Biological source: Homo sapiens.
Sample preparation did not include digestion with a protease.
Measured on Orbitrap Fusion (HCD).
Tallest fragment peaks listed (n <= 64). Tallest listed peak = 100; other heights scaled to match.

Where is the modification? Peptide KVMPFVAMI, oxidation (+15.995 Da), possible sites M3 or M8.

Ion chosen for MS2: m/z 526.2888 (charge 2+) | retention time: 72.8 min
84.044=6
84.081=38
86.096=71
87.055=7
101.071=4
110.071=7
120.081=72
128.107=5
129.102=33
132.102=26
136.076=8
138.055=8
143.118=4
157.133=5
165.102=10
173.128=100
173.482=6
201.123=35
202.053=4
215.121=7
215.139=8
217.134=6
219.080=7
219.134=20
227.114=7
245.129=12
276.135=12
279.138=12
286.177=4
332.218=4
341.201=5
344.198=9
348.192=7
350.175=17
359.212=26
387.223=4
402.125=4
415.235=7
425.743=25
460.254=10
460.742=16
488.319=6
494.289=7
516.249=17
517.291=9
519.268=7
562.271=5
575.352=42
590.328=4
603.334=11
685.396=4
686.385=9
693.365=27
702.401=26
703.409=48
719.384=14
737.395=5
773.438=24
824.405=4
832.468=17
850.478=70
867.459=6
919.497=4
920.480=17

Judged by b3 at 359.212, y6 at 693.365 and b6 at 702.401, the fit is to M8 and not to M3. The site turns out to be M8: KVMPFVAM(ox)I.

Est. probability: 99%
Interpreted peaks: imm(F) = 120.08 | imm(L/I) = 86.10 | imm(K-NH3) = 84.08 | y6 = 693.37 | b6 = 702.40 | b3 = 359.21 | y1 = 132.10 | b7 = 773.44 | y3 = 350.18 | b8 = 920.48 | b8++ = 460.74 | y2 = 279.14 | b5 = 603.33 | int. PFV = 344.20 | y2-CH4SO = 215.14 | int. PFVA = 415.24 | precursor-CH4SO++ = 494.29 | b3-H2O = 341.20 | int. PFVAM(ox) = 562.27 | b7++ = 387.22 | y3-CH4SO = 286.18 | y7 = 824.41
Probable second peptide in the scan: SLFQSRISL/2 at m/z 525.80, with b2 = 201.12 | y2 = 219.13 | y3 = 332.22 | b3 = 348.19 | y4 = 488.32 | y5 = 575.35 | y6 = 703.41 | b6 = 719.38 | b7 = 832.47 | y7 = 850.48 | b8 = 919.50